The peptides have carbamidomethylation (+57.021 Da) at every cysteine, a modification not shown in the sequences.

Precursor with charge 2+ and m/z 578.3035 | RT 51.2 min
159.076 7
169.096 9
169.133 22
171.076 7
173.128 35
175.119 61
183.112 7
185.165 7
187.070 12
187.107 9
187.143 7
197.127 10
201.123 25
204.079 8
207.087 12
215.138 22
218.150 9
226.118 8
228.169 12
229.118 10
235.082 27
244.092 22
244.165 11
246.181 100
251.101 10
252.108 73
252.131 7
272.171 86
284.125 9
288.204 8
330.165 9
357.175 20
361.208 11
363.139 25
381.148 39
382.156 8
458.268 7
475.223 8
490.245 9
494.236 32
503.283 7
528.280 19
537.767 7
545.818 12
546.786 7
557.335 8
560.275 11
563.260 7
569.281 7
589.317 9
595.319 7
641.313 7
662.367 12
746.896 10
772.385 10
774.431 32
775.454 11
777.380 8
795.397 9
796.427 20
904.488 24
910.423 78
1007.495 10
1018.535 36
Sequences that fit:
- HNEISTLDVK, very high
Modifications: none
Share of listed intensity explained: 56%
Identified fragments: internal-IS-CO (173.128), internal-IS-H2O (183.112), internal-TL-CO (187.143), internal-TL-H2O (197.127), internal-IS (201.123), internal-TL (215.138), y2-H2O+ (228.169), internal-LD (229.118), b2-NH3+ (235.082), internal-NE (244.092), y2+ (246.181), b2+ (252.108), internal-EIS (330.165), internal-NEI (357.175), y3+ (361.208), b3-H2O+ (363.139), b3+ (381.148), b4+ (494.236), b5-H2O+ (563.260), y6+ (662.367), y7+ (775.454), b7-H2O+ (777.380), b7+ (795.397), y8+ (904.488), b8+ (910.423), y9+ (1018.535)

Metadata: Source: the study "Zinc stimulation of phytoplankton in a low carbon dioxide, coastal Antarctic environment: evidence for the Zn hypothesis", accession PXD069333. Proteins were proteolysed with trypsin. The mass spectrometer used for acquisition was Orbitrap Fusion.